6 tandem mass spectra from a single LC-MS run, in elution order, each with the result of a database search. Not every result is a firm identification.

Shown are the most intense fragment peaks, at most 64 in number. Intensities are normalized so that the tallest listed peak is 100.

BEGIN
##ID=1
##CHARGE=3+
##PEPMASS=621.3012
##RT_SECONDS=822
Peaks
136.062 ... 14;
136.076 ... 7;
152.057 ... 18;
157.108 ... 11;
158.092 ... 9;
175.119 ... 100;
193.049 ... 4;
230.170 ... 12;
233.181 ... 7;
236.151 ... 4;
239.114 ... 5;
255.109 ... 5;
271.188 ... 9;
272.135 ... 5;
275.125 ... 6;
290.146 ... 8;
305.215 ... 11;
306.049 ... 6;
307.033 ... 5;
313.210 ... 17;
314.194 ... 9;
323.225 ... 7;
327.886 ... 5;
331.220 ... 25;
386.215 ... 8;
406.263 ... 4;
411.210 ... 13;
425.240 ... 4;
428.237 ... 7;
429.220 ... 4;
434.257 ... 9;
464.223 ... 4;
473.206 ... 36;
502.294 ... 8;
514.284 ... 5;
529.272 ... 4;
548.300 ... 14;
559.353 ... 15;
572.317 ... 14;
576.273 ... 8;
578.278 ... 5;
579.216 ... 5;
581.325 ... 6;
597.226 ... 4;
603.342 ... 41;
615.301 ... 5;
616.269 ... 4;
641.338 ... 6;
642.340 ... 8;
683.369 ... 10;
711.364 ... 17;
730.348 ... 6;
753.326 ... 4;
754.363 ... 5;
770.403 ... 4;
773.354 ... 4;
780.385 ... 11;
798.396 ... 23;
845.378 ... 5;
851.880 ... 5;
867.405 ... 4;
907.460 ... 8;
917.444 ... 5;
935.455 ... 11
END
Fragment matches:
175.119,y1+
331.220,y2+
464.223,y7++
576.273,y9++
434.257,b1+
548.300,b2+
711.364,b3+
798.396,b4+
935.455,b5+
157.108,y1-H2O+
158.092,y1-NH3+
313.210,y2-H2O+
314.194,y2-NH3+
428.237,y3-H2O+
429.220,y3-NH3+
272.135,y4-H2O++
773.354,y6-NH3+
780.385,b4-H2O+
917.444,b5-H2O+
578.278,b7-H2O++
406.263,a1+
683.369,a3+
770.403,a4+
907.460,a5+
615.301,precursor-H2O+++
239.114,int. HT
275.125,int. HH
136.076,imm. Y
305.215,intact tag
Call: [+304.2071]-ENYSHHTQDDRR
How sure: high
Order taken from the database: H6-D10

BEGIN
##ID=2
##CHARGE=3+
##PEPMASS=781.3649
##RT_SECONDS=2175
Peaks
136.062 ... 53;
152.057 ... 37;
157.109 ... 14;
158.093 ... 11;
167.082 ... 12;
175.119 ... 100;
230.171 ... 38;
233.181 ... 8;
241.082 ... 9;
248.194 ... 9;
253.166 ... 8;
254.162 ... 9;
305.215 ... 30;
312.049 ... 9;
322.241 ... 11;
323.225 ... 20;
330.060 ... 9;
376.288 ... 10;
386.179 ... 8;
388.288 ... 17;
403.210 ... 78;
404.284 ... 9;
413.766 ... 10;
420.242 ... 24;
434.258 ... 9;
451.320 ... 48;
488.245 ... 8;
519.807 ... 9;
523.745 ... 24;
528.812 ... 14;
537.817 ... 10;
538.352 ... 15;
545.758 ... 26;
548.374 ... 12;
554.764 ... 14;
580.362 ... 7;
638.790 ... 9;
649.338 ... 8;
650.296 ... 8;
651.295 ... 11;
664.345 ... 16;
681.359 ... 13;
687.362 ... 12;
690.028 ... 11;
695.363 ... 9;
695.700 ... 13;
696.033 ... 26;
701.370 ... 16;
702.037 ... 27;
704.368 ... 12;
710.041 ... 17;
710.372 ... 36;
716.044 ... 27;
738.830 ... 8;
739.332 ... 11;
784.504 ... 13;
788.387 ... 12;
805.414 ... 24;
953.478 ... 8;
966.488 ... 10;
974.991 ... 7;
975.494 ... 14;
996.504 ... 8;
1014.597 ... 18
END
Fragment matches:
175.119,y1+
420.242,b1+
805.414,b5+
403.210,b5++
157.109,y1-H2O+
158.093,y1-NH3+
413.766,y7-H3PO4++
528.812,y9-H3PO4++
788.387,b5-NH3+
975.494,b7-H3PO4+
488.245,b7-H3PO4++
545.758,b8-H3PO4++
386.179,int. RGGD
305.215,intact tag
Call: [+304.2071]-DRGGDTS[+79.9663]DTESS[+79.9663]IIIRR
How sure: very low
Other contenders: [+304.2071]-DRGGDTS[+79.9663]DTES[+79.9663]SIIIRR [very low]; [+304.2071]-DRGGDT[+79.9663]SDTESS[+79.9663]IIIRR [very low]; [+304.2071]-DRGGDT[+79.9663]SDTES[+79.9663]SIIIRR [very low]

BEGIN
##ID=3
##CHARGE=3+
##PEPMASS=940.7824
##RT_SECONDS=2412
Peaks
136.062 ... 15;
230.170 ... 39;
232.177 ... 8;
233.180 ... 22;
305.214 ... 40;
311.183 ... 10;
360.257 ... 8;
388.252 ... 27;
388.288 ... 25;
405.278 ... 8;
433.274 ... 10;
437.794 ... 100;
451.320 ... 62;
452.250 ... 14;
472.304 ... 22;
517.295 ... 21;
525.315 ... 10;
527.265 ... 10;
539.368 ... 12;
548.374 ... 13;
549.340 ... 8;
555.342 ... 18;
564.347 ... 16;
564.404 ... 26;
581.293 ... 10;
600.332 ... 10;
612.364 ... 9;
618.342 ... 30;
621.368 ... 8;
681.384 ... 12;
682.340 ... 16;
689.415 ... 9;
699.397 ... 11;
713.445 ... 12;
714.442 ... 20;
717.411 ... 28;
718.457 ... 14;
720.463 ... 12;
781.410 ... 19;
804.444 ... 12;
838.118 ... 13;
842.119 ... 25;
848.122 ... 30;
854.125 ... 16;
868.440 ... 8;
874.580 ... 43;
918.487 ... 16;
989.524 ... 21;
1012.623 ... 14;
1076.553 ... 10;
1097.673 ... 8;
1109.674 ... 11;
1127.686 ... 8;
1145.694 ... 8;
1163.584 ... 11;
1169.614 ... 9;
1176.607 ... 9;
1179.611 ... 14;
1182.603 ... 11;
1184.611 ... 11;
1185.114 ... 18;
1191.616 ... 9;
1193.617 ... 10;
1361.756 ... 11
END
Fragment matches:
451.320,y1+
564.404,y2+
874.580,y5+
437.794,y5++
452.250,b1+
581.293,b2+
682.340,b3+
781.410,b4+
868.440,b5+
472.304,y6-H3PO4++
1127.686,y8-H3PO4+
564.347,y8-H3PO4++
621.368,y9-H3PO4++
517.295,b2-CH4SO+
618.342,b3-CH4SO+
717.411,b4-CH4SO+
804.444,b5-CH4SO+
918.487,b6-CH4SO+
989.524,b7-CH4SO+
1076.553,b8-CH4SO+
1163.584,b9-CH4SO+
311.183,int. PGR
305.214,intact tag
Call: [+304.2071]-M[+15.9949]ETVSNASSSS[+79.9663]NPSS[+79.9663]PGRIK[+304.2071]
How sure: very low
Other contenders: [+304.2071]-M[+15.9949]ETVSNASS[+79.9663]SSNPSS[+79.9663]PGRIK[+304.2071] [very low]; [+304.2071]-M[+15.9949]ETVSNAS[+79.9663]SSSNPSS[+79.9663]PGRIK[+304.2071] [very low]; [+304.2071]-M[+15.9949]ETVSNASSS[+79.9663]SNPSS[+79.9663]PGRIK[+304.2071] [very low]

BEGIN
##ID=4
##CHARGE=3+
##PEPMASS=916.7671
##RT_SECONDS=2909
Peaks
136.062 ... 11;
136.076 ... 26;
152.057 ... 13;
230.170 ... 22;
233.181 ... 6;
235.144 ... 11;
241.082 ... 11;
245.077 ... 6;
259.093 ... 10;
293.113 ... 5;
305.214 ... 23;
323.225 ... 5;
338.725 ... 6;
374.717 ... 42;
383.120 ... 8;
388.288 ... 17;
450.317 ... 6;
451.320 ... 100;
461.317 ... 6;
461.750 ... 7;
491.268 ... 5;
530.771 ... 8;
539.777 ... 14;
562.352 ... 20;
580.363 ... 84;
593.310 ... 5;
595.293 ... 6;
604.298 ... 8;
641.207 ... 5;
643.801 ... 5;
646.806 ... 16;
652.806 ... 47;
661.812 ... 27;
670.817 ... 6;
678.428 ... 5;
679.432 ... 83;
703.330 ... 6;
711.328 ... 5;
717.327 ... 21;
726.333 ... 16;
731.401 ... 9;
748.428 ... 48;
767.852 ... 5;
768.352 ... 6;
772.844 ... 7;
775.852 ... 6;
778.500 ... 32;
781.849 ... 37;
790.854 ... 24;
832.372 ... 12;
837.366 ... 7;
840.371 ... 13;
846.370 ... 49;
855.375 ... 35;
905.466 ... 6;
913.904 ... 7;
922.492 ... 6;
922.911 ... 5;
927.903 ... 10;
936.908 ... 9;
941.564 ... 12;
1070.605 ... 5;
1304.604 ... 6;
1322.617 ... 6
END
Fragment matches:
451.320,y1+
580.363,y2+
679.432,y3+
778.500,y4+
941.564,y5+
1070.605,y6+
913.904,y12++
461.317,b1+
748.428,b4+
374.717,b4++
922.492,b6+
461.750,b6++
562.352,y2-H2O+
731.401,b4-NH3+
905.466,b6-NH3+
539.777,b8-H3PO4++
604.298,b9-H3PO4++
1322.617,b10-H3PO4+
661.812,b10-H3PO4++
726.333,b11-H3PO4++
790.854,b12-H3PO4++
855.375,b13-H3PO4++
936.908,b14-H3PO4++
241.082,int. EE-H2O
245.077,int. ED
259.093,int. EE
293.113,int. EY
136.076,imm. Y
305.214,intact tag
Call: [+304.2071]-RTADSSSS[+79.9663]EDEEEYVVEK[+304.2071]
How sure: medium
Other contenders: [+304.2071]-RTADSSS[+79.9663]SEDEEEYVVEK[+304.2071] [very low]

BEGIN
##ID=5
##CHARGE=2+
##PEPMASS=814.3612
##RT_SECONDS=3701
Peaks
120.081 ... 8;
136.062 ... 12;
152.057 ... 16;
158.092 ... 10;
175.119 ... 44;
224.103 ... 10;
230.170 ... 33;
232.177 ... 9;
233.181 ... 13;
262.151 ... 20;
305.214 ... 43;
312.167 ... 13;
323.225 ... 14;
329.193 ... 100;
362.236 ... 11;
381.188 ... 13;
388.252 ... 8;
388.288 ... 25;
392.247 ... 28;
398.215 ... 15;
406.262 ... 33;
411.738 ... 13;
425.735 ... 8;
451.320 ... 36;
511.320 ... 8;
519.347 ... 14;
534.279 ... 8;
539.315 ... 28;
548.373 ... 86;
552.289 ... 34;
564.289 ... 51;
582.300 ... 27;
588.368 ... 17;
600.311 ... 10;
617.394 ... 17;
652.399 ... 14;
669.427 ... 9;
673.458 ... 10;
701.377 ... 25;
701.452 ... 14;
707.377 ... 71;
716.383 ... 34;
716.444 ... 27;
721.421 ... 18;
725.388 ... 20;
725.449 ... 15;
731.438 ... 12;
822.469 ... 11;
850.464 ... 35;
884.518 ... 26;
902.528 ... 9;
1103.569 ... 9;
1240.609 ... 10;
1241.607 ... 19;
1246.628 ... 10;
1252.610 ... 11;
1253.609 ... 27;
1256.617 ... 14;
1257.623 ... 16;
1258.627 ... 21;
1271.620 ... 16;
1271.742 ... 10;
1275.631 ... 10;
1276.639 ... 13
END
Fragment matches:
175.119,y1+
329.193,y3+
392.247,b1+
539.315,b2+
652.399,b3+
158.092,y1-NH3+
312.167,y3-NH3+
398.215,y4-H3PO4+
582.300,y6-H3PO4+
721.421,b4-H3PO4+
850.464,b5-H3PO4+
511.320,a2+
120.081,imm. F
305.214,intact tag
Call: [+304.2071]-SFLS[+79.9663]EPSS[+79.9663]PGR
How sure: fairly high
Order taken from the database: S4-S8, P9-G10

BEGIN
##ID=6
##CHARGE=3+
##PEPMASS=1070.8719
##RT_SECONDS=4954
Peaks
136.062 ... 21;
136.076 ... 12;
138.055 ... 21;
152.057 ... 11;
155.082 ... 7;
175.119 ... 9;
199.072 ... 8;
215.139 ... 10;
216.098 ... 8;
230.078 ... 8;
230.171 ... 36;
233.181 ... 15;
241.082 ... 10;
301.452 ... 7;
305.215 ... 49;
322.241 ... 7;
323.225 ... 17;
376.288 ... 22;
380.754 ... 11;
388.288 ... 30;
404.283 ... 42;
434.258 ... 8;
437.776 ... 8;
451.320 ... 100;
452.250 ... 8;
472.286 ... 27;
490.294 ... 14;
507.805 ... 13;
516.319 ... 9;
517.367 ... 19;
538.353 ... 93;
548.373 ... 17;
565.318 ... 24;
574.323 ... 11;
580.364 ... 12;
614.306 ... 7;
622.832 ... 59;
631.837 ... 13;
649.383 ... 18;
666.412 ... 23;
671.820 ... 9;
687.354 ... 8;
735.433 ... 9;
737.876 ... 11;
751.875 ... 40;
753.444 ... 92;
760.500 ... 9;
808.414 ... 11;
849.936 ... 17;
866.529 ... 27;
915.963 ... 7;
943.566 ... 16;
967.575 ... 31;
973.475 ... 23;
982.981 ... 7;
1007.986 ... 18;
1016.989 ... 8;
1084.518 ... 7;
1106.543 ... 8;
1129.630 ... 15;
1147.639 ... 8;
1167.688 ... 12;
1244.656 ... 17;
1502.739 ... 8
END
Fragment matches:
451.320,y1+
538.353,y2+
666.412,y3+
753.444,y4+
866.529,y5+
967.575,y6+
1167.688,y8+
404.283,b1+
517.367,b2+
760.500,b4+
380.754,b4++
437.776,b5++
614.306,b8++
671.820,b9++
649.383,y3-NH3+
735.433,y4-H2O+
943.566,b6-H3PO4+
472.286,b6-H3PO4++
507.805,b7-H3PO4++
1129.630,b8-H3PO4+
565.318,b8-H3PO4++
1244.656,b9-H3PO4+
622.832,b9-H3PO4++
687.354,b10-H3PO4++
1502.739,b11-H3PO4+
751.875,b11-H3PO4++
808.414,b12-H3PO4++
915.963,b14-H3PO4++
973.475,b15-H3PO4++
1016.989,b16-H3PO4++
376.288,a1+
215.139,int. LT
216.098,int. TN
230.078,int. ND
305.215,intact tag
Call: [+304.2071]-VLSRNS[+79.9663]ADDEELTNDSLTLSQSK[+304.2071]
How sure: high
Order taken from the database: S3-R4, S6-D8, E10-D15, S16-L17

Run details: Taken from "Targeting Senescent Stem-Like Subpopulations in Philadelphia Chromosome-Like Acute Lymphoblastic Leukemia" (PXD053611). Sample: Mus musculus. The study looks for mechanisms of therapeutic escape in CRLF2-rearranged Ph-like acute lymphoblastic leukemia patient-derived xenografts treated in vivo with the JAK inhibitor ruxolitinib. Leukemia cells harvested at five treatment timepoints from two xenograft models were combined in one TMT16 phosphoproteomics pool. The pool was fractionated, and each run is one fraction. The protease used was trypsin. Which instrument and fragmentation? Q Exactive HF and HCD.